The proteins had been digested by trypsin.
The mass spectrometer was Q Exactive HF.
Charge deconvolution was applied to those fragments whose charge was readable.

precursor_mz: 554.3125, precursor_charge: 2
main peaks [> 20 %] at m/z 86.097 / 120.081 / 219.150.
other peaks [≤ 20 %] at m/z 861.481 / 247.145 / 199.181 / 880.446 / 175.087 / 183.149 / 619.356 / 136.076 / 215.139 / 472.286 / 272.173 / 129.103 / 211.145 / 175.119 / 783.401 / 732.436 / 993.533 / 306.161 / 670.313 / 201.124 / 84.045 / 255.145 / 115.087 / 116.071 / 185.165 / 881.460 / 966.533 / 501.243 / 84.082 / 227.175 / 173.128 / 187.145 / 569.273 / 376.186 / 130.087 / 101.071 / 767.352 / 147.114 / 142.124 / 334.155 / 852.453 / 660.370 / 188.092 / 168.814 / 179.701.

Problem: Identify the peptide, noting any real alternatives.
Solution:
1) FVELFTVPR, confident, 99%

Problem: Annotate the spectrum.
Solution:
- y1+, 175.119
- y2+, 272.173
- y4+, 472.286
- y5+, 619.356
- y6+, 732.436
- y7+, 861.481
- b2+, 247.145
- b3+, 376.186
- y2-NH3+, 255.145
- a2+, 219.150
- int TV-CO, 173.128
- int TV, 201.124
- imm(E-H2O), 84.045
- imm(L/I), 86.097
- imm(F), 120.081

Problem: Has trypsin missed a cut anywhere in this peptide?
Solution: The peptide contains none.